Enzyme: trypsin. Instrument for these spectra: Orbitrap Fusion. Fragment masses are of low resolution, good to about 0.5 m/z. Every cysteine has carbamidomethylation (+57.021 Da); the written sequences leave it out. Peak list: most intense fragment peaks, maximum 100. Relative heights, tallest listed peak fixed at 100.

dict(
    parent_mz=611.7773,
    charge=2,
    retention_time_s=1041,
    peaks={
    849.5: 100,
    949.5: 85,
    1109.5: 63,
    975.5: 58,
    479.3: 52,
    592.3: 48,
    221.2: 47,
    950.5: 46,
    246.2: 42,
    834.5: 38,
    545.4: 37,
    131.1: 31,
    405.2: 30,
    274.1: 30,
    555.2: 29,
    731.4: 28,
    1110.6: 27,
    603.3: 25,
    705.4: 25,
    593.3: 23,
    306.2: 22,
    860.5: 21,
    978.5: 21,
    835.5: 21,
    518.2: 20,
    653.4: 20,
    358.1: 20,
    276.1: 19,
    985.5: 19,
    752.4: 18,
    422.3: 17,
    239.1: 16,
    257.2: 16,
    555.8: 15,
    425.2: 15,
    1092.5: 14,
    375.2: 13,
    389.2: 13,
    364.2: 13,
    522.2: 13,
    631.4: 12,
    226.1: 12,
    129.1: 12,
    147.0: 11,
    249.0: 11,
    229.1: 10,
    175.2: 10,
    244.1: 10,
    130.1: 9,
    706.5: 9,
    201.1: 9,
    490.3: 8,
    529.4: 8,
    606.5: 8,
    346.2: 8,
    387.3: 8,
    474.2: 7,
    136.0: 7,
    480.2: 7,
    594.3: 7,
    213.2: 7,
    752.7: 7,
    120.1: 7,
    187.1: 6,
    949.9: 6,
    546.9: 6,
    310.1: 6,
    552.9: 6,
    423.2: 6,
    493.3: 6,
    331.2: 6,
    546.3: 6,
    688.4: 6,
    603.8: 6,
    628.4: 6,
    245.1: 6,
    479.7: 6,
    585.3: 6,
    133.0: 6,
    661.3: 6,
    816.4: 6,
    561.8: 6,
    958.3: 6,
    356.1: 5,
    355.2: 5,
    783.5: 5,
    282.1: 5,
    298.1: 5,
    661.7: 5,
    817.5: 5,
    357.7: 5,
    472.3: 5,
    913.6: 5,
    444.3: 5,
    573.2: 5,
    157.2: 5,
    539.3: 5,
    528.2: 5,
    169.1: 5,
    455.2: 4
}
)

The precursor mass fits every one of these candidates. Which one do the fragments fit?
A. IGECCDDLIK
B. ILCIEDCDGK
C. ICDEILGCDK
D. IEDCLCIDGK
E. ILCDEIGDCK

Select C (ICDEILGCDK).

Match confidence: 99%
Ions assigned: 147.0 y1; 422.3 y3; 479.3 y4; 592.3 y5; 705.4 y6; 834.5 y7; 949.5 y8; 1109.5 y9; 555.2 y9^2; 274.1 b2; 389.2 b3; 518.2 b4; 631.4 b5; 129.1 y1-18; 244.1 y2-18; 405.2 y3-17; 688.4 y6-17; 816.4 y7-18; 246.2 a2; 490.3 a4; 423.2 y3 M+1; 593.3 y5 M+1; 706.5 y6 M+1; 835.5 y7 M+1; 1110.6 y9 M+1